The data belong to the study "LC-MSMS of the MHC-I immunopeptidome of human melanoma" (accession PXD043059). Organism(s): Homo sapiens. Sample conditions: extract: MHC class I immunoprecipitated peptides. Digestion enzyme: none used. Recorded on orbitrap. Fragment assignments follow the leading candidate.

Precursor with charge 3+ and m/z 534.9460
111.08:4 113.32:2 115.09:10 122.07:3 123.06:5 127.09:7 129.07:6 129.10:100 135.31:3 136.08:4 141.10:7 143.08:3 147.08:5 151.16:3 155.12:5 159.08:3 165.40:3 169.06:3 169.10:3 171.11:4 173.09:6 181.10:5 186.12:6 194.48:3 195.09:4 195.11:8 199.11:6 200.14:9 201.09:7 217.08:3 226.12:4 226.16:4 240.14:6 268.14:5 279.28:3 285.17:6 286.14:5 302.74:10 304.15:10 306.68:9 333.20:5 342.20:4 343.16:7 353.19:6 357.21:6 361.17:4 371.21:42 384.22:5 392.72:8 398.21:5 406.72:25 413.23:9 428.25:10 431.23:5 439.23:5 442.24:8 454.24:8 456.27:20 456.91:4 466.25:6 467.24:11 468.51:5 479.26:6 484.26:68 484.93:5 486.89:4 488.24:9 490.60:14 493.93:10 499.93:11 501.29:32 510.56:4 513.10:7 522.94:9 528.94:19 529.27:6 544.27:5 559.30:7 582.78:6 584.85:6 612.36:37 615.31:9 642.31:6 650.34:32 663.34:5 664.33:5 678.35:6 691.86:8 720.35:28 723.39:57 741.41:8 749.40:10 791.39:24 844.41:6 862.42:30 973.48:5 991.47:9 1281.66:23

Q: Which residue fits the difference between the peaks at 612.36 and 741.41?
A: Measured gap 129.05 versus residue mass 129.04: a match to glutamate (E).

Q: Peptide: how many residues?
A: 17 residues long.

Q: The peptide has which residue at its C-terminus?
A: Serine [S].

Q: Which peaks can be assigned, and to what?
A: [(304.15, "y3 +PTS"), (361.17, "y4 +G"), (663.34, "y7 +KSS"), (720.35, "y8 +G"), (791.39, "y9 +A"), (862.42, "y10 +A"), (991.47, "y11 +E"), (285.17, "b2 +QR"), (413.23, "b4 +GA"), (484.26, "b5 +A"), (612.36, "b6 +K"), (306.68, "b6^2+"), (741.41, "b7 +E"), (371.21, "b7^2+"), (406.72, "b8^2+ +A"), (442.24, "b9^2+ +A"), (650.34, "b14^2+"), (749.40, "b16^2+ +PT"), (286.14, "y3-H2O"), (343.16, "y4-H2O"), (844.41, "y10-H2O"), (268.14, "b2-NH3"), (466.25, "b5-H2O"), (467.24, "b5-NH3"), (723.39, "b7-H2O"), (398.21, "b8-NH3^2+"), (1281.66, "b14-H2O"), (456.27, "a5"), (528.94, "prec-H2O^3+"), (529.27, "prec-NH3^3+"), (115.09, "AA-CO internal"), (129.07, "GA internal"), (143.08, "AA internal"), (171.11, "PT-CO internal"), (173.09, "EA-CO internal"), (181.10, "PT-H2O internal"), (186.12, "GK internal"), (199.11, "PT internal"), (200.14, "AK internal"), (201.09, "EA internal")]

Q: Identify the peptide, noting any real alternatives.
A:
#1 QRGAAKEAAGKSSGPTS (firm)

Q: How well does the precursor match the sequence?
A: Referenced to the computed m/z of 534.9447, the error is +2.5 ppm.

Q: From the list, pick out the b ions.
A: b2, b4, b5, b6, b7, b8, b9, b14 and b16.

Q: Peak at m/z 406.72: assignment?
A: m/z 406.72 represents b8^2+, namely the first 8 residues (QRGAAKEA), charge 2+.